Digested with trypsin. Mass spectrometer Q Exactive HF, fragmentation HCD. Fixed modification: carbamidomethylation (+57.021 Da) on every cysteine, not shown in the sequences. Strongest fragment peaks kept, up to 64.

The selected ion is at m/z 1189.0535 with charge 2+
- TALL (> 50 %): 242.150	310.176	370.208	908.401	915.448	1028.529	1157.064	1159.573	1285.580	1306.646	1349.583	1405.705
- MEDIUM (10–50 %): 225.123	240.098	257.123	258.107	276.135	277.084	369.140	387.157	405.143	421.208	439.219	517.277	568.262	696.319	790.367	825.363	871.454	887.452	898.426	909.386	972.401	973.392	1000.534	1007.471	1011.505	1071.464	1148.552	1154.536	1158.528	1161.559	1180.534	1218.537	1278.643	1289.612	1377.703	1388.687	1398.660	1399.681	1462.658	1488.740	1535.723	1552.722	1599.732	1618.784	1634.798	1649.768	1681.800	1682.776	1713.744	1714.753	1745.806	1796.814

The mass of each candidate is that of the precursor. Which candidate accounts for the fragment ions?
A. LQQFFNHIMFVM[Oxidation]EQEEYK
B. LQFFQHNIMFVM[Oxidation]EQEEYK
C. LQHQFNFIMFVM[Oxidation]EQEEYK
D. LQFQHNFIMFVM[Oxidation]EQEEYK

A (LQQFFNHIMFVM[Oxidation]EQEEYK). The number of matched b and y ions is 21 for A, 19 for B, 18 for C and 19 for D.

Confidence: confident, 99%
Assignments: 225.123 b2-NH3; 240.098 EQ-H2O internal; 242.150 b2; 257.123 QQ internal; 258.107 EQ internal; 276.135 QF internal; 277.084 M[Oxidation]E internal; 310.176 y2; 370.208 b3; 405.143 M[Oxidation]EQ internal; 421.208 y3-H2O; 439.219 y3; 517.277 b4; 568.262 y4; 696.319 y5; 825.363 y6; 887.452 a7; 898.426 b7-NH3; 908.401 y7-CH4SO; 915.448 b7; 972.401 y7; 1000.534 a8; 1007.471 y8-CH4SO; 1011.505 b8-NH3; 1028.529 b8; 1071.464 y8; 1154.536 y9-CH4SO; 1159.573 b9; 1180.534 p-NH3 2+; 1218.537 y9; 1278.643 a10; 1285.580 y10-CH4SO; 1289.612 b10-NH3; 1306.646 b10; 1349.583 y10; 1388.687 b11-NH3; 1398.660 y11-CH4SO; 1405.705 b11; 1462.658 y11; 1488.740 b12-CH4SO; 1535.723 b12-NH3; 1599.732 y12; 1649.768 y13-CH4SO; 1681.800 b13; 1713.744 y13; 1714.753 y13 M+1